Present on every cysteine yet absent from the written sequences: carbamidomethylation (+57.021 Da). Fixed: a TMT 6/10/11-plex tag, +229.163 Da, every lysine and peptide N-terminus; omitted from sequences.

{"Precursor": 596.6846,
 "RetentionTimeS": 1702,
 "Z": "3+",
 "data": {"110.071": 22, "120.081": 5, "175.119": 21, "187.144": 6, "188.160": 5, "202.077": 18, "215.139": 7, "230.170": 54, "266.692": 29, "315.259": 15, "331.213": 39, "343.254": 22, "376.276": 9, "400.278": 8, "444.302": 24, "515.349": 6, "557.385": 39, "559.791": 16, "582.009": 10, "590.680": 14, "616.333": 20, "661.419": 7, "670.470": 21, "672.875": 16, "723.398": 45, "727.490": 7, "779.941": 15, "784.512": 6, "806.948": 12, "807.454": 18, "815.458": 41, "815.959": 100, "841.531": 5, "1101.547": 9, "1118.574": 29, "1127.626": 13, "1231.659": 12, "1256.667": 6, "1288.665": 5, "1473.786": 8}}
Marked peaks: 175.119 = y1, 187.144 = internal TL-CO, 215.139 = internal TL, 230.170 = intact tag, 266.692 = y2(2+), 315.259 = a1, 331.213 = y3(2+), 343.254 = b1, 444.302 = b2, 515.349 = y2-NH3, 557.385 = b3, 559.791 = y9(2+), 590.680 = precursor-H2O(3+), 616.333 = y10(2+), 661.419 = y3, 670.470 = b4, 672.875 = y11(2+), 723.398 = y12(2+), 727.490 = b5, 784.512 = b6, 841.531 = b7, 1101.547 = y9-NH3, 1118.574 = y9, 1127.626 = b10, 1231.659 = y10, 1256.667 = b11
Plausible peptides:
  LTLIGGGGNDEKR [0.99]
Chemical formula: C71[13C]8H136N20[15N]2O24
Precursor error: +0.7 ppm
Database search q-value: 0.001
Protein match: Glycosyltransferase (EU348_16715, A0A411DQY0)
Protein positions: 239-251

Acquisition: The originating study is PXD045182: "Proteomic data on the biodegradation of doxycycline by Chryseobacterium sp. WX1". The biological material was derived from Chryseobacterium sp. P567. Sample details: strain: WX1; material: cells; time: 24 h; medium: doxycycline degradation medium. Proteolysis was carried out with trypsin. MS/MS on Orbitrap Exploris 480, fragmentation by HCD.